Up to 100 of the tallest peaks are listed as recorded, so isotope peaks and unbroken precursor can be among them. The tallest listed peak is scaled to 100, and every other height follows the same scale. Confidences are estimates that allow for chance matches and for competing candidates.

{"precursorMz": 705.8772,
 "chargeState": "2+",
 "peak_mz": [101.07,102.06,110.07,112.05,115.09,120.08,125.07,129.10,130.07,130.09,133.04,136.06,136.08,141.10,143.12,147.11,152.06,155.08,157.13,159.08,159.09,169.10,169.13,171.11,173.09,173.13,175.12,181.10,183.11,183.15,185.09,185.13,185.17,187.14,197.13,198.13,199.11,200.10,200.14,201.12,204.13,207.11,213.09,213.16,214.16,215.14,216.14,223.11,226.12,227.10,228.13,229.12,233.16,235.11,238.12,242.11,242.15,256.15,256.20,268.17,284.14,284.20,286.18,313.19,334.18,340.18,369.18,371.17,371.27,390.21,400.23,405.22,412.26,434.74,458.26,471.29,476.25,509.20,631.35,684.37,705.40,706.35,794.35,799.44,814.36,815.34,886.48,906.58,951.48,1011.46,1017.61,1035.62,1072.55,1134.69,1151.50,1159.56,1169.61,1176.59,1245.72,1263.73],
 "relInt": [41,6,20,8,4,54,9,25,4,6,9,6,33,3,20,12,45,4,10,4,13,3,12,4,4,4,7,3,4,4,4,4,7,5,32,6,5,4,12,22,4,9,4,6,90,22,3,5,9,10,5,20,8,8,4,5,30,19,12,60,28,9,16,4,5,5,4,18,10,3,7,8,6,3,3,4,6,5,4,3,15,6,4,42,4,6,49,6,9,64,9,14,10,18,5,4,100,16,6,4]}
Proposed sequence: (cam)-ALPWSPAQINTR, 65%; another sequence or form, 35%
Peak assignments:
101.07  a1
159.09  imm(W)
175.12  y1
214.16  a2
242.15  b2
313.19  int(AQI)
371.17  int(PWS)
390.21  y3
400.23  y7^2
434.74  y8-H2O^2
631.35  y5
799.44  y7
886.48  y8
1072.55  y9
1169.61  y10

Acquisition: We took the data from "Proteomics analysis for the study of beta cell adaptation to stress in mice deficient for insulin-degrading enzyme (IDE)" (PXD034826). The sample originates from Mus musculus. The sample: strain: NOD; material: pancreatic islets. Digest: trypsin. Recorded on timsTOF. Where isotope peaks gave a fragment's charge, it was converted to its singly charged m/z.